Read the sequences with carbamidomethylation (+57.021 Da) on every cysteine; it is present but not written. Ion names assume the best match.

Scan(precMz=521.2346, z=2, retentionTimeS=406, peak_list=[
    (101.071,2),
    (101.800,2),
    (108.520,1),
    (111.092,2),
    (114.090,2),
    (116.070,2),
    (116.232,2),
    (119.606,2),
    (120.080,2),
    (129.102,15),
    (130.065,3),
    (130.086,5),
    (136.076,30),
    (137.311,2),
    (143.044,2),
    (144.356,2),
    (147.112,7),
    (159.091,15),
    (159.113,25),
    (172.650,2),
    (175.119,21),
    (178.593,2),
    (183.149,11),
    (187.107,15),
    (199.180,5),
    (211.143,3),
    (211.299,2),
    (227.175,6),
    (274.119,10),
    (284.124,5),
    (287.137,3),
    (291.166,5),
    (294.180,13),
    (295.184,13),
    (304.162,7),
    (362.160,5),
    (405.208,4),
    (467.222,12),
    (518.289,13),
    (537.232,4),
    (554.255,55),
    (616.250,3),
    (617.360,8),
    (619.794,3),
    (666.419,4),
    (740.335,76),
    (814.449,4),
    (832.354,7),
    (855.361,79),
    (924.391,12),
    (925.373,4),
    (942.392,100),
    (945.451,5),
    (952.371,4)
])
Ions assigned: 175.119 [y_1 +R] | 304.162 [y_2 +E] | 467.222 [y_3 +Y] | 554.255 [y_4 +S] | 740.335 [y_5 +W] | 855.361 [y_6 +D] | 942.392 [y_7 +S] | 187.107 [b_2 +VS] | 287.137 [y_2-NH3] | 537.232 [y_4-NH3] | 362.160 [y_5-NH3++] | 924.391 [y_7-H2O] | 925.373 [y_7-NH3] | 284.124 [b_3-H2O] | 159.113 [a_2] | 274.119 [int WS] | 136.076 [Imm-Y] | 159.091 [Imm-W]
ID: VSDWSYER
Reliability: 0.99
Mods: none; Formula: C46H64N12O16; Intensity explained: 74%; Backbone bonds with an ion: 7 of 7; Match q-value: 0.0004; Precursor neutral mass: 1040.455 Da; Order not shown by the fragments: none

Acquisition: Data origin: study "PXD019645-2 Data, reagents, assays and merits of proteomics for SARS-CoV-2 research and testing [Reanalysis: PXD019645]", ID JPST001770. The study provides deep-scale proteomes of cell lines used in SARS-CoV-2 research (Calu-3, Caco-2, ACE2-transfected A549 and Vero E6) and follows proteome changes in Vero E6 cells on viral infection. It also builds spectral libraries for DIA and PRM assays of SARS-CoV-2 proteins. Protease for the digest: trypsin. Instrument used: Orbitrap Fusion Lumos.